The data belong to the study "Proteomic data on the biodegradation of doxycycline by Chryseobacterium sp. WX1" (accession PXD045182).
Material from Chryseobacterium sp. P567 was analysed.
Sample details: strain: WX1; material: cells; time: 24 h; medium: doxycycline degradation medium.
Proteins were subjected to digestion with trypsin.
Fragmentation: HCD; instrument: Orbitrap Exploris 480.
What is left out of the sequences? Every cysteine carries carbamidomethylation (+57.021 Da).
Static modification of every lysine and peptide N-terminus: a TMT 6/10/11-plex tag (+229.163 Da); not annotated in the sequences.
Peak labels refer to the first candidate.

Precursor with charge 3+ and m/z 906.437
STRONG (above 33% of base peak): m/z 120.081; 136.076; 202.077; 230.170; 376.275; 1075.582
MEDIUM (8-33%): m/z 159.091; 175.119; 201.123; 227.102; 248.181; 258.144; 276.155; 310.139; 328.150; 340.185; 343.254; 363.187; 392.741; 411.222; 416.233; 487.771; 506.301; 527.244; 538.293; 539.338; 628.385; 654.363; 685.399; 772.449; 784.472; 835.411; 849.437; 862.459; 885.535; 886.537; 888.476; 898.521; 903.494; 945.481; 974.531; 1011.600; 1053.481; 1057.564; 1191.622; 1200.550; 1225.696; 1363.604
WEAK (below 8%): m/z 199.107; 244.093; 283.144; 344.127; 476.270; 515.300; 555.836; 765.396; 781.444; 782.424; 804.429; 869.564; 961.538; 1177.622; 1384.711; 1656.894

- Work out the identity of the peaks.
  376.275 = y1 +K; 539.338 = y2 +Y; 654.363 = y3 +D; 782.424 = y4 +Q; 945.481 = y5 +Y; 1191.622 = y7 +FV; 1053.481 = b7; 1200.550 = b8 +F; 1363.604 = b9 +Y; 765.396 = y4-17; 120.081 = imm F; 136.076 = imm Y; 230.170 = tag ion

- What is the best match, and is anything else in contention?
  DFFNGNEFYYFVYQDYK - almost certain

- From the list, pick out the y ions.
  y1, y2, y3, y4, y5 and y7.

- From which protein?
  Dipeptidyl-peptidase (AOB46_08840, A0A0N0IWX9, Chryseobacterium indologenes), residues 174 to 190; the same sequence is also encoded elsewhere (other genes: 5).

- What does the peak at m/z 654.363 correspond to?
  The annotation at m/z 654.363 is y3, which stands for the last 3 residues (DYK), charge 1+.

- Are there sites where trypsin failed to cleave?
  None were missed.